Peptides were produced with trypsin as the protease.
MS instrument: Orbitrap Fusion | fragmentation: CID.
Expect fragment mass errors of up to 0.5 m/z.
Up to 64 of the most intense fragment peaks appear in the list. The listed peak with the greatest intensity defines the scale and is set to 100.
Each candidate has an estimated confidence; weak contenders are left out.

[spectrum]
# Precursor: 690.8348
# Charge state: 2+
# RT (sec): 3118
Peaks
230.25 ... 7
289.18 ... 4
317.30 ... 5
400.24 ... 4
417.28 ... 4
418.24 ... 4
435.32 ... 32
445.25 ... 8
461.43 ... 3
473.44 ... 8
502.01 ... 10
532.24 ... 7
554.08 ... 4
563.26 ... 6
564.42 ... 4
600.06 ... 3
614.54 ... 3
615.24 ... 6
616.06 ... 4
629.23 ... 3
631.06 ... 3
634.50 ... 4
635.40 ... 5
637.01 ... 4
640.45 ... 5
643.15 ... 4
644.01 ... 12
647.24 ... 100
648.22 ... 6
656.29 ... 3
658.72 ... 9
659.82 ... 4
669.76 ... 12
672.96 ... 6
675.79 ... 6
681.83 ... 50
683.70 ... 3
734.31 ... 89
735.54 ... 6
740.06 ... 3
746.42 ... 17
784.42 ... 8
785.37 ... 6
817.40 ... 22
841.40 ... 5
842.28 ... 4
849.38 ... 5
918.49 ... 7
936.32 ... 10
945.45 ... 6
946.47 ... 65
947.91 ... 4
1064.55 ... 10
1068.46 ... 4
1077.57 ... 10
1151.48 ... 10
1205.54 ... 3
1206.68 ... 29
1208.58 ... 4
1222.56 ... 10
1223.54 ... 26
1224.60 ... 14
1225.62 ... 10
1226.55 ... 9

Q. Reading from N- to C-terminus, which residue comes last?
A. It is arginine (R).

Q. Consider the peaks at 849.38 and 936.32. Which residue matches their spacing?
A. Difference 86.94, in line with serine (S) (residue mass 87.03).

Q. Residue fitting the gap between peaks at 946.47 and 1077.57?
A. Delta = 131.10; match: methionine (M) (residue mass 131.04).

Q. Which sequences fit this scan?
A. (tmt)-SQSDVAEMER
Confidence: 0.99
Alternative assignments: none close

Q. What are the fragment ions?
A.
a1 289.18
b1 317.30
y3-17 418.24
y3 435.32
b2 445.25
b3 532.24
b4-18 629.23
y5 635.40
b4 647.24
b4+i 648.22
precursor-18(2+) 681.83
y6 734.31
b5 746.42
b6 817.40
y7 849.38
y8 936.32
b7 946.47
y9 1064.55
b8 1077.57
b9 1206.68

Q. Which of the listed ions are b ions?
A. b1, b2, b3, b4, b5, b6, b7, b8 and b9.

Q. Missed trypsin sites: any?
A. No missed cleavages.

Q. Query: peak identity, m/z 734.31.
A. The annotation at m/z 734.31 is y6, which stands for the last 6 residues (VAEMER), charge 1+.

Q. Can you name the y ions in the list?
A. y3, y5, y6, y7, y8 and y9.